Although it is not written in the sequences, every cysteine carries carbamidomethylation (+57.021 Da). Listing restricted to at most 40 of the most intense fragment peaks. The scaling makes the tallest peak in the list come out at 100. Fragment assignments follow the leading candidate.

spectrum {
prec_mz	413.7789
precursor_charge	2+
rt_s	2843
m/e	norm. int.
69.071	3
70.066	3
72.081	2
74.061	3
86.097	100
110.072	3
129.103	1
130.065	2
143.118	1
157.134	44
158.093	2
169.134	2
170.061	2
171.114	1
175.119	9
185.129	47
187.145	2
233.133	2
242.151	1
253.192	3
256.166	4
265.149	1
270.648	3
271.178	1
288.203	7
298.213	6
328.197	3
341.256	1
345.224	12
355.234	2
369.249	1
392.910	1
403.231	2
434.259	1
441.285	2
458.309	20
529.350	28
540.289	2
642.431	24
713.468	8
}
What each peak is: 175.12 is y1+ +R, 288.20 is y2+ +I, 345.22 is y3+ +G, 458.31 is y4+ +L, 529.35 is y5+ +A, 642.43 is y6+ +L, 713.47 is y7+ +A, 185.13 is b2+ +IA, 298.21 is b3+ +L, 369.25 is b4+ +A, 158.09 is y1-NH3+, 271.18 is y2-NH3+, 328.20 is y3-NH3+, 441.29 is y4-NH3+, 157.13 is a2+, 341.26 is a4+, 143.12 is int LG-CO, 171.11 is int LG, 242.15 is int ALG, 256.17 is int ALA, 355.23 is int LALG, 86.10 is imm. L/I
Putative peptide: IALALGIR
Certainty: 0.99
Lower-ranked matches: n/a
Monoisotopic mass: 825.5436 Da
Precursor error: -0.5 ppm
Matched intensity: 89%
Backbone bonds with an ion: 7 of 7
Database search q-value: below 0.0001
Protein: Electron transfer oxidoreductase (FRAAL1031, Q0RRW9)

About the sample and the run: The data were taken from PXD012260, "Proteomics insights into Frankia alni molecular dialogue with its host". Species of origin: Frankia alni ACN14a. Sample details: strain: ACN14a. Digestion was done with trypsin. Recorded on Q Exactive.